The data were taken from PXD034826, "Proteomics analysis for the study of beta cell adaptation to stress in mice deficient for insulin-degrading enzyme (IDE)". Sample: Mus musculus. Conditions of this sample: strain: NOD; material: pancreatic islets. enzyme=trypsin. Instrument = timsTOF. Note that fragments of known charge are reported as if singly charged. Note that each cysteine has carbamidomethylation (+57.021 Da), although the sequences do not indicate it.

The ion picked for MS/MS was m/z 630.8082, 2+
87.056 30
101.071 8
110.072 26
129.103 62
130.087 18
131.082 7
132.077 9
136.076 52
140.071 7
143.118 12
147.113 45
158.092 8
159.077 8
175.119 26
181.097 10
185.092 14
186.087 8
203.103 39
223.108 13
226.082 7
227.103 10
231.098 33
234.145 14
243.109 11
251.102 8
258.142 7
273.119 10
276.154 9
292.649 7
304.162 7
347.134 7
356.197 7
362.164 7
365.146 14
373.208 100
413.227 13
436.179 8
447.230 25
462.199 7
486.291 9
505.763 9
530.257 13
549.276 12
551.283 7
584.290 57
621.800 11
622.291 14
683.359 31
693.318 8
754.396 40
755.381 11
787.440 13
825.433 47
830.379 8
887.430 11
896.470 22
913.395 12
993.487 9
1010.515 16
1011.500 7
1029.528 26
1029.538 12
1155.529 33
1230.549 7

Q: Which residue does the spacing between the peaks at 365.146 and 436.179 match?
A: Observed difference: 71.033. Matching residue: alanine (A). Residue mass: 71.037.

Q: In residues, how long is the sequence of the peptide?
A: It has 12 residues.

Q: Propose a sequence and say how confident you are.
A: YSNAAAVHSANR
Certainty: 99%

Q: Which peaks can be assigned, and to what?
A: y5+ (584.29) | imm(Y) (136.08) | y8+ (825.43) | y7+ (754.40) | y6+ (683.36) | imm(N) (87.06) | imm(H) (110.07) | y1+ (175.12) | y4+ (447.23) | y9+ (896.47) | y10+ (1010.52) | b3+ (365.15) | p-NH3++ (622.29) | a2+ (223.11) | y11++ (549.28) | p-H2O++ (621.80) | internal SNA (273.12) | y10-NH3+ (993.49) | y10++ (505.76) | b2+ (251.10) | b4+ (436.18) | y1-NH3+ (158.09) | internal NA (186.09) | internal SA (159.08) | internal SA-CO (131.08) | b3-H2O+ (347.13)

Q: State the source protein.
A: Transmembrane protein 163 (Tmem163, Q8C996), residues 138 to 149.

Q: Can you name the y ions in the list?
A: y1, y4, y5, y6, y7, y8, y9, y10 and y11.

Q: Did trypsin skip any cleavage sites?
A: No.

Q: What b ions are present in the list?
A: b2, b3 and b4.